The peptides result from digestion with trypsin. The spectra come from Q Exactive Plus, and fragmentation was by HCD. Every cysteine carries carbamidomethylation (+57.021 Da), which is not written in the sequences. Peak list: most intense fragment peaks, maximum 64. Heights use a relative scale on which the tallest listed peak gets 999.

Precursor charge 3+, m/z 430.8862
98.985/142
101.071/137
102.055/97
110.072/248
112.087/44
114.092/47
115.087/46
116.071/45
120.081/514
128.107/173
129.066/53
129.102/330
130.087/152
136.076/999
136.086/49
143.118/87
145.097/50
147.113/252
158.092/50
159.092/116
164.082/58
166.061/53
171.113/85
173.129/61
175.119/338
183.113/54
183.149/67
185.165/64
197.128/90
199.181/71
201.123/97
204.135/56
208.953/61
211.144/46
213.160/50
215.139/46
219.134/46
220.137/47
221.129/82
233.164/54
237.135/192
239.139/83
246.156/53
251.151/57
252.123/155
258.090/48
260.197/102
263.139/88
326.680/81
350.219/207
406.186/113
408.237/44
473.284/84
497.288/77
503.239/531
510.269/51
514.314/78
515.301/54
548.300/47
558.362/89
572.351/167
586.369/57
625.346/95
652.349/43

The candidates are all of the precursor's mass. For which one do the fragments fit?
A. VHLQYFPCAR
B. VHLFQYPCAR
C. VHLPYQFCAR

B fits best. Counting the matched b and y ions gives 7 for A, 9 for B and 5 for C.

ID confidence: 99%
Peak annotations:
imm(Q)	101.071
imm(H)	110.072
imm(R-NH3)	112.087
imm(F)	120.081
imm(Y)	136.076
y1-NH3	158.092
y1	175.119
b2	237.135
y2	246.156
internal-HL	251.151
y4++	252.123
internal-PC	258.090
b3	350.219
y3	406.186
b4	497.288
y4	503.239
b5	625.346